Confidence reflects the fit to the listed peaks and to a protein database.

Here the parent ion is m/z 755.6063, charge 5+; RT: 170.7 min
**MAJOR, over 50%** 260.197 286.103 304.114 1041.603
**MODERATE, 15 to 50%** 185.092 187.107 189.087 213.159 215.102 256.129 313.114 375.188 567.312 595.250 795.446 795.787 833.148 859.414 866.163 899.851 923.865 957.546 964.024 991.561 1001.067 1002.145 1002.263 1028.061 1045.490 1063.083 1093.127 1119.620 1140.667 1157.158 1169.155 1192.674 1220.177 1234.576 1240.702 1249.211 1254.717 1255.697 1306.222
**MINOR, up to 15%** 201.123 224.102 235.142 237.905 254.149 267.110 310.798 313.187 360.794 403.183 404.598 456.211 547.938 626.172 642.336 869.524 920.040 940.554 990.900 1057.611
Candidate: TSDVAGDGTTTATVLAQAIYREGLKNVTAGARPIDLK (prob. 99%)
Modifications: none
Monoisotopic mass: 3772.9959 Da
Matched intensity: 60%
Cleavages seen: 18 of 36
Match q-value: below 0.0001
Species: Chlorobaculum tepidum
Order taken from the database: T1-S2, A5-T9, T10-A12, Y20-K25, G30-D35, L36-K37
Interpreted peaks: b(3) at 304.114; b(3)-18 at 286.103; y(10) at 1041.603; y(2) at 260.197; internal-DV-28 at 187.107; y(22)(3+) 13C at 795.787; y(23)(2+) at 1249.211; y(22)(2+) at 1192.674; y(21)(2+) at 1157.158; y(25)(3+) at 899.851; y(20)(2+) at 1093.127; b(2) at 189.087; y(23)(3+) at 833.148; y(22)(3+) at 795.446; a(4) at 375.188; y(24)(3+) at 866.163; internal-DV at 215.102; y(11) at 1140.667; y(23)-17(2+) at 1240.702; y(12) at 1254.717; y(18)(2+) at 1001.067; internal-VL at 213.159; y(8) at 869.524; y(19)(2+) at 1057.611; y(9) at 940.554; y(28)(3+) at 990.900; b(5)-18 at 456.211; b(4) at 403.183; internal-TV at 201.123; internal-LAQ at 313.187

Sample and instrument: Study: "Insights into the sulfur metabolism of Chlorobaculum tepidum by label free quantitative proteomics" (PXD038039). The biological material was derived from Chlorobaculum tepidum TLS. The sample: material: whole cell lysate; time: 40 hours post incubation. enzyme=trypsin. Fragmented by HCD.